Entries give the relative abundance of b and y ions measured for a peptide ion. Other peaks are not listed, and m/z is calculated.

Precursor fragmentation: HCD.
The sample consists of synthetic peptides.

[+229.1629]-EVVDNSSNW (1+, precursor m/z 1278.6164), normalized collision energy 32
319.140 1 y2
359.213 45 b1
458.281 63 b2
557.350 43 b3
672.377 100 b4
786.419 37 b5
873.452 29 b6
960.484 18 b7
1074.526 27 b8

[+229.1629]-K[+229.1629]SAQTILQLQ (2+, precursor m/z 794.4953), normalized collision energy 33
147.076 12 y1
260.160 16 y2
388.219 3 y3
487.805 26 b5^2+
501.303 2 y4
544.347 50 b6^2+
587.428 3 b1
600.889 63 b7^2+
664.919 100 b8^2+
721.461 19 b9^2+
745.497 1 b3
873.556 3 b4
974.604 4 b5
1087.688 7 b6
1200.772 7 b7
1328.830 4 b8

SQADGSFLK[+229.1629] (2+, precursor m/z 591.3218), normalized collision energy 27
216.098 100 b2
287.135 37 b3
376.276 91 y1
402.162 19 b4
459.183 9 b5
483.777 8 y7^2+
489.360 74 y2
546.215 12 b6
636.428 57 y3
693.284 8 b7
723.460 11 y4
780.482 33 y5
806.368 4 b8
895.509 35 y6
966.546 43 y7

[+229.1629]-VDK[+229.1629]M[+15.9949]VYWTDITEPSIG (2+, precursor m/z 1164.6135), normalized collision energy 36
189.123 14 y2
276.155 11 y3
329.239 8 b1
373.208 47 y4
444.266 26 b2
749.412 8 b8^2+
801.523 9 b3
806.926 100 b9^2+
863.468 17 b10^2+
913.992 12 b11^2+
948.559 5 b4
978.513 8 b12^2+
1047.627 5 b5
1210.691 6 b6
1612.844 5 b9

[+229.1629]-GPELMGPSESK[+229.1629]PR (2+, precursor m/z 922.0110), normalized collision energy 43
175.119 15 y1
272.172 32 y2
287.192 57 b1
384.244 7 b2
513.287 100 b3
626.371 50 b4
629.430 6 y3
716.462 36 y4
757.412 26 b5
814.433 11 b6
1029.589 15 y7
1086.610 34 y8
1127.560 5 b9
1217.651 24 y9
1330.735 12 y10
1556.830 9 y12

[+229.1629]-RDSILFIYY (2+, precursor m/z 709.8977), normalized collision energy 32
182.081 7 y1
345.145 29 y2
351.211 2 b4^2+
386.271 1 b1
407.753 22 b5^2+
481.287 100 b6^2+
501.298 4 b2
537.829 78 b7^2+
588.330 2 b3
619.361 35 b8^2+
701.414 6 b4
814.498 19 b5
961.567 59 b6
1074.651 34 b7
1237.714 4 b8

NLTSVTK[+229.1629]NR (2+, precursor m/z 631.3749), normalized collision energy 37
175.119 100 y1
228.134 45 b2
289.162 9 y2
329.182 14 b3
467.288 8 y6^2+
517.811 26 y7^2+
574.353 27 y8^2+
646.420 10 y3
747.467 25 y4
846.536 21 y5
933.568 58 y6
1034.616 81 y7